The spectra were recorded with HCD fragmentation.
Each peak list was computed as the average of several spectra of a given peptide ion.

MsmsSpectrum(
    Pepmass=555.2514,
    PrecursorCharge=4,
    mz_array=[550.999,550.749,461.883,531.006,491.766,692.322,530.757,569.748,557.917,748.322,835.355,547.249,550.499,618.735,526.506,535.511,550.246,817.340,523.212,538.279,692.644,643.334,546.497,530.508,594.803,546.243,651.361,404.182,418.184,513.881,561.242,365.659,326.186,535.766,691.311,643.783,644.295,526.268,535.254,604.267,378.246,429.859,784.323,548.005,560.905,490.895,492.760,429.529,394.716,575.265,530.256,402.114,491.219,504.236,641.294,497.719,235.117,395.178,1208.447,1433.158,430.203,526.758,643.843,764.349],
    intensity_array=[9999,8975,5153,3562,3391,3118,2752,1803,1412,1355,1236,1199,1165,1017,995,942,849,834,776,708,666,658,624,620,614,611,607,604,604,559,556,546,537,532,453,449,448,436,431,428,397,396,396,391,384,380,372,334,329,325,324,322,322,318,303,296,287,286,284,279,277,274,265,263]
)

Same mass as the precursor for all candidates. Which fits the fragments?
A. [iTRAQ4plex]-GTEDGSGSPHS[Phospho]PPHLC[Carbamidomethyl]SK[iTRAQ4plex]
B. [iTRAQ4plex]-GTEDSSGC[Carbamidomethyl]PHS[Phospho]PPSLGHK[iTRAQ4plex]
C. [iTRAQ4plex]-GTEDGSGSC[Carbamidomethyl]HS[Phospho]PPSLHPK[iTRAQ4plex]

Answer: A, [iTRAQ4plex]-GTEDGSGSPHS[Phospho]PPHLC[Carbamidomethyl]SK[iTRAQ4plex]. Totals of matched b and y ions: 23 for A, 2 for B and 10 for C.

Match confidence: secure
Interpreted peaks: PH internal (235.12) | y4²⁺ (326.19) | y2 (378.25) | y5²⁺ (394.72) | PHS[Phospho] internal (402.11) | y9³⁺ (429.53) | y9³⁺+i (429.86) | y10³⁺ (461.88) | y11³⁺ (490.90) | y7²⁺ (491.77) | b14³⁺ (523.21) | y8-H3PO4²⁺ (526.27) | p-H3PO4⁴⁺ (530.76) | p-H3PO4⁴⁺+i (531.01) | y3 (538.28) | b4 (547.25) | p-H2O⁴⁺ (550.75) | p-NH3⁴⁺ (551.00) | y14³⁺ (557.92) | b15³⁺ (560.91) | b15³⁺+i (561.24) | b11-H3PO4²⁺ (569.75) | y8²⁺ (575.27) | y9-H3PO4²⁺ (594.80) | b5 (604.27) | b11²⁺ (618.74) | y10-H3PO4²⁺ (643.33) | y9²⁺ (643.78) | y10-H3PO4²⁺+i (643.84) | y9²⁺+i (644.30) | y4 (651.36) | b6 (691.31) | y10²⁺ (692.32) | b7 (748.32) | y12²⁺ (764.35) | b14²⁺ (784.32) | b8-H2O (817.34) | b8 (835.36)